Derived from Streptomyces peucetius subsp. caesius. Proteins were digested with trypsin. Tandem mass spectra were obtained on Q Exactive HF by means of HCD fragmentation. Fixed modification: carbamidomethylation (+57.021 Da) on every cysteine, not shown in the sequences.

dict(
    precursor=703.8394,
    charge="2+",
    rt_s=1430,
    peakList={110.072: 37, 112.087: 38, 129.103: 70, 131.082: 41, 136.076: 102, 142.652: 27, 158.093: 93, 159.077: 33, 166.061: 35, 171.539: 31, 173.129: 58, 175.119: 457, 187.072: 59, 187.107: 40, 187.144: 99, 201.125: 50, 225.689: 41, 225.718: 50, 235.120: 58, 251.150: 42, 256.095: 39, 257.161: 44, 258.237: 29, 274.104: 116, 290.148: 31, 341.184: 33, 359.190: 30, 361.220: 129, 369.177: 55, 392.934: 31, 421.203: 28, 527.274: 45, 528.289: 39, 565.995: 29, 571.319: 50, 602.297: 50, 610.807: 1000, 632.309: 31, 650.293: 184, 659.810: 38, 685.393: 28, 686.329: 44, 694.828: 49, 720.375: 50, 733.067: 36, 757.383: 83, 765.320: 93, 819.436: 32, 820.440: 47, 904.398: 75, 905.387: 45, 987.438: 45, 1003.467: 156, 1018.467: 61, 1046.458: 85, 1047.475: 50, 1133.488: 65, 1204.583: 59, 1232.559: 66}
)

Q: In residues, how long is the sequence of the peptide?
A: It has 12 residues.

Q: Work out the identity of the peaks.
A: 175.12 y1 +R, 361.22 y3 +SV, 650.29 y5 +CE, 765.32 y6 +D, 610.81 y10 2+, 187.07 b2 +AD, 274.10 b3 +S, 757.38 b7, 1046.46 b9 +CE, 1133.49 b10 +S, 1232.56 b11 +V, 158.09 y1-NH3, 257.16 y2-NH3, 904.40 y7-NH3, 1003.47 y8-NH3, 602.30 y10-NH3 2+, 659.81 y11-NH3 2+, 256.10 b3-H2O, 369.18 b4-H2O, 159.08 a2, 1018.47 a9, 694.83 precursor-H2O 2+, 173.13 internal SI-CO, 187.11 internal SV, 201.13 internal SI, 112.09 imm R-NH3

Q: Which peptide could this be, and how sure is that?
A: ADSIVRDCESVR 99%

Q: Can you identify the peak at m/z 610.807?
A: m/z 610.807 is labelled y10 2+, which refers to the last 10 residues (SIVRDCESVR), charge 2+.

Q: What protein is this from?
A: Alpha/beta hydrolase (OGH68_34440, A0ABY6IGB5), residues 117 to 128.